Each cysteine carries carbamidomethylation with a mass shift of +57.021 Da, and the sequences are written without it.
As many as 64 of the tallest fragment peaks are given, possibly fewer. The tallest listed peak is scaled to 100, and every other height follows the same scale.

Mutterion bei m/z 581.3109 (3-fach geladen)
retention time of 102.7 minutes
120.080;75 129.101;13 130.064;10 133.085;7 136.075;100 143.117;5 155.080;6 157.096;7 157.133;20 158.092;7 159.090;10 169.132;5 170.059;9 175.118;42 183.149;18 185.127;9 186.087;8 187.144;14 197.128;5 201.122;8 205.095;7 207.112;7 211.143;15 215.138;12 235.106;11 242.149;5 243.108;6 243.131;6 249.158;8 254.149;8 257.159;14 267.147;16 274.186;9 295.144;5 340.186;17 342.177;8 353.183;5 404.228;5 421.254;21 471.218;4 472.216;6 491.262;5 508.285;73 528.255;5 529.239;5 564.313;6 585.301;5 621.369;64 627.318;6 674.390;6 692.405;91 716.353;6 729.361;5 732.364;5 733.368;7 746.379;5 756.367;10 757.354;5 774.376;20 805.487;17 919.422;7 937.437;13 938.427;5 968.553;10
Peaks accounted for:
175.118  y1
274.186  y2
421.254  y3
508.285  y4
621.369  y5
692.405  y6
805.487  y7
968.553  y8
205.095  b2
774.376  b8
937.437  b9
158.092  y1-NH3
257.159  y2-NH3
404.228  y3-NH3
491.262  y4-NH3
674.390  y6-H2O
472.216  b5-NH3
528.255  b6-H2O
529.239  b6-NH3
627.318  b7-H2O
756.367  b8-H2O
757.354  b8-NH3
919.422  b9-H2O
746.379  a8
129.101  internal-GV-CO
157.096  internal-GV
157.133  internal-LA-CO
185.127  internal-LA
186.087  internal-GQ
201.122  internal-LS
207.112  internal-SF-CO
235.106  internal-SF
243.108  internal-GQG
342.177  internal-GVGQ
120.080  immonium F
136.075  immonium Y
Proposed peptides:
1) FGVGQGVEYLALSFVR: 99%
Modified residues: none
Chemical formula: C82H124N20O22
Error: -5.2 ppm
Explained intensity: 76%
Backbone bonds with an ion: 9 of 15
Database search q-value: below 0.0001
Protein's organism: Nitrospira moscoviensis
Observed mass: 1740.911 Da
Residues whose order the peaks leave open: F1-G2, V3-E8

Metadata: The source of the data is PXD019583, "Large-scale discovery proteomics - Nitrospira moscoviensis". Sample origin: Nitrospira moscoviensis. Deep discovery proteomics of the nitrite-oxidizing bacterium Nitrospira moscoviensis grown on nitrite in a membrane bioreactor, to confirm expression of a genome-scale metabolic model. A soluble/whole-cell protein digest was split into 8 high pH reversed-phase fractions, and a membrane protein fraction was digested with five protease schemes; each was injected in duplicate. Sample details: run type: fraction series; strain: M-1; genome: NZ_CP011801.1; material: cells; medium: NOB mineral salts medium with nitrite; setting: membrane bioreactor, steady state; extract: soluble protein fraction, high pH reversed-phase fractionated; fraction: high pH fraction 8. Protein digestion was performed with trypsin. Spectra were acquired on Q Exactive.